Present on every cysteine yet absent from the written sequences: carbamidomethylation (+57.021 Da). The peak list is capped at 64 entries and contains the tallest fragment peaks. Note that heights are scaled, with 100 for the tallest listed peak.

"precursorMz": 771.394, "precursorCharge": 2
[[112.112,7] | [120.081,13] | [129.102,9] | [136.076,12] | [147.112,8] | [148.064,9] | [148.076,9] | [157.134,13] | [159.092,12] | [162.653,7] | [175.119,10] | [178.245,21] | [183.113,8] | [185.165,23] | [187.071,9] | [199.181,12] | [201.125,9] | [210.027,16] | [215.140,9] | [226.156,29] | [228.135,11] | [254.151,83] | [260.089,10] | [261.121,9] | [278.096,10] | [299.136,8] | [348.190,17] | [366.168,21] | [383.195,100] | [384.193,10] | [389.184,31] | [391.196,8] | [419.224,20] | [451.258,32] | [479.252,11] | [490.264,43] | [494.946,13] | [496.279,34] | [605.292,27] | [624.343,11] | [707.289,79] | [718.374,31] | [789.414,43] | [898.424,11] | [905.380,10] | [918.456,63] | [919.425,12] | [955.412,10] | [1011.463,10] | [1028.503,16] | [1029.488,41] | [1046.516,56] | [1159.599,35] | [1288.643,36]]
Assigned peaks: 112.112: a1, 129.102: y1-H2O, 147.112: y1, 187.071: internal DA, 226.156: a2, 254.151: b2, 348.190: y3, 366.168: b3-NH3, 383.195: b3, 419.224: y4, 479.252: b4-NH3, 490.264: y5, 496.279: b4, 605.292: y6, 624.343: b5, 718.374: y7, 789.414: y8, 918.456: y9, 1028.503: y10-H2O, 1029.488: y10-NH3, 1046.516: y10, 1159.599: y11, 1288.643: y12
Rank 1: [Delta:H(2)C(2)]-INELQEALDAANSK
Confidence: 0.60
Observed mass: 1540.773 Da

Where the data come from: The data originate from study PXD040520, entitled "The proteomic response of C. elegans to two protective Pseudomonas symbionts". The specimen is from Caenorhabditis elegans. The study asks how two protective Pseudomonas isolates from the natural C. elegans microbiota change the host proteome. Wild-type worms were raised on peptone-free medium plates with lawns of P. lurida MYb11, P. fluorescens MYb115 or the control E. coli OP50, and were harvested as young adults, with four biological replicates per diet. Experimental condition: material: whole body; genotype: wild type; treatment: Escherichia coli OP50 (control); time: 12 h post L4 (young adult); medium: peptone-free medium plates. The protease used was trypsin. Instrument and fragmentation method: Orbitrap Fusion Lumos, HCD.